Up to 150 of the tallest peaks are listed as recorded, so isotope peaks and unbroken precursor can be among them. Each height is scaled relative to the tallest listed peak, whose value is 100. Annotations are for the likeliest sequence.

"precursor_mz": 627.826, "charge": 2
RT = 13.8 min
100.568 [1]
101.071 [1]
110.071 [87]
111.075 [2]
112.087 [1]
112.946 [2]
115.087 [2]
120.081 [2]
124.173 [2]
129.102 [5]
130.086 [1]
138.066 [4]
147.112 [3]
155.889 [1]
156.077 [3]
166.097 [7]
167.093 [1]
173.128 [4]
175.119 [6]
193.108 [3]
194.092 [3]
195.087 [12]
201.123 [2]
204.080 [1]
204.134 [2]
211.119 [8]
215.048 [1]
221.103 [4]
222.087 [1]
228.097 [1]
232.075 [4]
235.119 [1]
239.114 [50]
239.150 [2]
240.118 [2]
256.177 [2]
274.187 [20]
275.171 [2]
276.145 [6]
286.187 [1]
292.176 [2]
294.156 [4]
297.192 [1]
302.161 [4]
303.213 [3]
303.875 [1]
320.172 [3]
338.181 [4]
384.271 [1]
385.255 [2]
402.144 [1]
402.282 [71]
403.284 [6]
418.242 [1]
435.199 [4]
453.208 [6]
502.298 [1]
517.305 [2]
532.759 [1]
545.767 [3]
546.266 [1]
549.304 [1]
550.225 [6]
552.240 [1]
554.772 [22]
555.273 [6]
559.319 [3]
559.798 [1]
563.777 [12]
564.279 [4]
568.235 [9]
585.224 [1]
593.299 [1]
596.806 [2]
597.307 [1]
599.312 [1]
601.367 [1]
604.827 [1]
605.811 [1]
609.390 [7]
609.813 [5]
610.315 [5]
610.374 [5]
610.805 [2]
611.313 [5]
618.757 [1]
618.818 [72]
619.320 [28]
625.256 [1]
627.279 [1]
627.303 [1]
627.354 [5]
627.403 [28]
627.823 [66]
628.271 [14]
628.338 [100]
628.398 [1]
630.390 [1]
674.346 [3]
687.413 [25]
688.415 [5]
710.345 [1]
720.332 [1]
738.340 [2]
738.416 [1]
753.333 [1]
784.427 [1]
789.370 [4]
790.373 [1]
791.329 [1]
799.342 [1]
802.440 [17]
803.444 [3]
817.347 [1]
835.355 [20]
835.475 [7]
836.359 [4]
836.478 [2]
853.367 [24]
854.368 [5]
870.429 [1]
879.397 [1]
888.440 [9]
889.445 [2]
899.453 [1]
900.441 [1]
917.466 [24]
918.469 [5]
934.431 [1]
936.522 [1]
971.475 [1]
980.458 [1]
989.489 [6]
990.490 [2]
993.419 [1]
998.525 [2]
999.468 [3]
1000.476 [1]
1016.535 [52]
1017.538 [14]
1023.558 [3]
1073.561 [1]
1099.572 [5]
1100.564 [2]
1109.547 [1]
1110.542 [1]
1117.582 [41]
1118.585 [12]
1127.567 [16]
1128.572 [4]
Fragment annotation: [(147.112, "y1 +K"), (303.213, "y2 +R"), (402.282, "y3 +V"), (517.305, "y4 +D"), (630.390, "y5 +L"), (687.413, "y6 +G"), (802.440, "y7 +D"), (917.466, "y8 +D"), (1016.535, "y9 +V"), (1117.582, "y10 +T"), (239.114, "b2 +HT"), (338.181, "b3 +V"), (453.208, "b4 +D"), (568.235, "b5 +D"), (625.256, "b6 +G"), (738.340, "b7 +L"), (853.367, "b8 +D"), (554.772, "b10++ +VR"), (129.102, "y1-H2O"), (130.086, "y1-NH3"), (286.187, "y2-NH3"), (384.271, "y3-H2O"), (385.255, "y3-NH3"), (784.427, "y7-H2O"), (899.453, "y8-H2O"), (900.441, "y8-NH3"), (998.525, "y9-H2O"), (1099.572, "y10-H2O"), (221.103, "b2-H2O"), (320.172, "b3-H2O"), (435.199, "b4-H2O"), (550.225, "b5-H2O"), (720.332, "b7-H2O"), (835.355, "b8-H2O"), (934.431, "b9-H2O"), (545.767, "b10-H2O++"), (211.119, "a2"), (710.345, "a7"), (618.818, "precursor-H2O++"), (627.823, "precursor++"), (173.128, "int. TV-CO"), (201.123, "int. TV"), (256.177, "int. VR"), (110.071, "immonium H"), (112.087, "immonium R-NH3"), (111.075, "immonium H iso1"), (240.118, "b2 iso1"), (403.284, "y3 iso1"), (546.266, "b10-H2O++ iso1"), (555.273, "b10++ iso1"), (619.320, "precursor-H2O++ iso1"), (688.415, "y6 iso1"), (803.444, "y7 iso1"), (836.359, "b8-H2O iso1"), (854.368, "b8 iso1"), (918.469, "y8 iso1"), (1017.538, "y9 iso1"), (1118.585, "y10 iso1")]
Best hit: HTVDDGLDVRK (very high, 99%)
Chemical formula: C52H87N17O19
Calculated monoisotopic mass: 1253.6364 Da
Explained intensity: 66%
Bonds covered: 10 of 10
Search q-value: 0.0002
Source protein: Cullin-associated NEDD8-dissociated protein 2 (CAND2, O75155)
Taxon: Homo sapiens
Residues the ladder does not order: none

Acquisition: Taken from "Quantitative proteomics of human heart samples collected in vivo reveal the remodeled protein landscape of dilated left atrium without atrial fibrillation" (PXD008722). Sample from Homo sapiens. enzyme=trypsin. Peptides were fragmented with HCD and the spectra were recorded on Q Exactive.